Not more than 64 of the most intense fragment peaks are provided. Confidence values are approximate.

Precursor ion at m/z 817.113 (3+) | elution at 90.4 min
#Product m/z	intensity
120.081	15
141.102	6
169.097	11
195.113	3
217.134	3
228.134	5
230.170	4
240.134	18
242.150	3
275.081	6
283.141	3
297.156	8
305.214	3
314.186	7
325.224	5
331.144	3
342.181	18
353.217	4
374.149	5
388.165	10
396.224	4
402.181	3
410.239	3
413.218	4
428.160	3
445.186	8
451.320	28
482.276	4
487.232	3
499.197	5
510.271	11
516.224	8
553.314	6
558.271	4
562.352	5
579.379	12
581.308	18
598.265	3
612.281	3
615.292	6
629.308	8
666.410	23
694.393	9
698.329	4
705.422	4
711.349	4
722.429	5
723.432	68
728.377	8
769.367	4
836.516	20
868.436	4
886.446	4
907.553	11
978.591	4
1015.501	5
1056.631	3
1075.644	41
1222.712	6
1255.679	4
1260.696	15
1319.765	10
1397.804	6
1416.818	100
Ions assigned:
* 451.32 = y1 +K(tmtpro)
* 579.38 = y2 +Q
* 666.41 = y3 +S
* 723.43 = y4 +G
* 836.52 = y5 +I
* 907.55 = y6 +A
* 978.59 = y7 +A
* 1075.64 = y8 +P
* 1222.71 = y9 +F
* 1319.77 = y10 +P
* 1416.82 = y11 +P
* 228.13 = b2 +IN
* 388.17 = b3 +C(cam)
* 487.23 = b4 +V
* 558.27 = b5 +A
* 629.31 = b6 +A
* 728.38 = b7 +V
* 562.35 = y2-NH3
* 705.42 = y4-H2O
* 353.22 = y4-H2O++
* 612.28 = b6-NH3
* 711.35 = b7-NH3
* 1015.50 = b10-H2O
* 141.10 = internal AP-CO
* 169.10 = internal AP
* 195.11 = internal PP
* 240.13 = internal PAA
* 242.15 = internal VAA
* 275.08 = internal NC(cam)
* 331.14 = internal C(cam)VA
* 342.18 = internal PPF
* 374.15 = internal NC(cam)V
* 402.18 = internal C(cam)VAA
* 410.24 = internal PAAIG
* 413.22 = internal APPF
* 445.19 = internal NC(cam)VA
* 510.27 = internal PPFPA
* 581.31 = internal PPFPAA
* 120.08 = F immonium
* 305.21 = tag ion
Peptide: INC(cam)VAAVFSAPPFPAAIGSQK(tmtpro)
How sure: confident
Calculated mass: 2448.3160 Da
Matched intensity: 81%
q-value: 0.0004
From protein: Pleckstrin and Sec7 domain containing 3 (Psd3, A0A8I5Y8H6)
Protein's organism: Rattus norvegicus
Precursor neutral mass: 2448.317 Da

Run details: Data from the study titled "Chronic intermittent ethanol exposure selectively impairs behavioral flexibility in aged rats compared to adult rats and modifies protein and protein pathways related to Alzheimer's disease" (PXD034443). The sample derives from Rattus norvegicus. Sample conditions: material: hippocampus; time: young adult (8 weeks old at start); tmt mix: ethanol gavage and water gavage rats; fraction: 15. Proteins were cut into peptides with trypsin. MS/MS acquired on Q Exactive HF.